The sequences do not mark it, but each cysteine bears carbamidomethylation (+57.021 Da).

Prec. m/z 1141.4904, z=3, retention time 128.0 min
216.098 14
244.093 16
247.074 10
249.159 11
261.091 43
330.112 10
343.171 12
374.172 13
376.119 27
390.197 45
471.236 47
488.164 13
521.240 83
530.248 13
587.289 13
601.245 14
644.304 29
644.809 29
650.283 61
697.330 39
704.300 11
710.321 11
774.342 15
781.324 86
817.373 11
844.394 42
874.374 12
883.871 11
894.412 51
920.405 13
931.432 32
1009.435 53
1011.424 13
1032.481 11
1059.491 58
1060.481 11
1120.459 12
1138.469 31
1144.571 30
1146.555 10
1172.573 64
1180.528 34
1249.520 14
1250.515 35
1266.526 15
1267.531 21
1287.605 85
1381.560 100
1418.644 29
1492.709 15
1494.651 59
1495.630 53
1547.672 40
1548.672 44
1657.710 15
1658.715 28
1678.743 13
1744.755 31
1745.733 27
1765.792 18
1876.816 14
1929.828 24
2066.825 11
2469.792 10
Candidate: ADRQPEFSQIDMEMSYIDQEDIMEMNEK
Confidence: confident, 99%
Other contenders: none in contention
Share of listed intensity explained: 79%; Backbone bonds with an ion: 22 of 27; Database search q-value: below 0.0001; Protein match: Aspartate--tRNA(Asp/Asn) ligase (aspS, Q6MI59); Protein's organism: Bdellovibrio bacteriovorus; Residues whose order the peaks leave open: A1-R3, P5-E6, N26-K28
Peak labels: int(SQ) = 216.098; int(DQ) = 244.093; int(DM) = 247.074; int(ME) = 261.091; b3+ = 343.171; int(PEF) = 374.172; int(DME) = 376.119; y3+ = 390.197; b4+ = 471.236; int(DQED) = 488.164; y4+ = 521.240; b9++ = 530.248; b11++ = 644.304; b11++ 13C = 644.809; y5+ = 650.283; b6+ = 697.330; b13++ = 774.342; y6+ = 781.324; b7+ = 844.394; b15-H2O++ = 874.374; y7+ = 894.412; b8+ = 931.432; y8+ = 1009.435; b9+ = 1059.491; y9-H2O+ = 1120.459; y9+ = 1138.469; a10+ = 1144.571; b10+ = 1172.573; y10-NH3+ = 1249.520; y10+ = 1266.526; y10+ 13C = 1267.531; b11+ = 1287.605; y11+ = 1381.560; b12+ = 1418.644; y12+ = 1494.651; b13+ = 1547.672; b13+ 13C = 1548.672; y13+ = 1657.710; y13+ 13C = 1658.715; b14+ = 1678.743; y14+ = 1744.755

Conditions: The sample: organism: Bdellovibrio bacteriovorus; material: cells; extract: whole cell extract; method: Q Exactive, HCD, 120 min gradient. The digesting enzyme was trypsin. Fragmentation mode: HCD.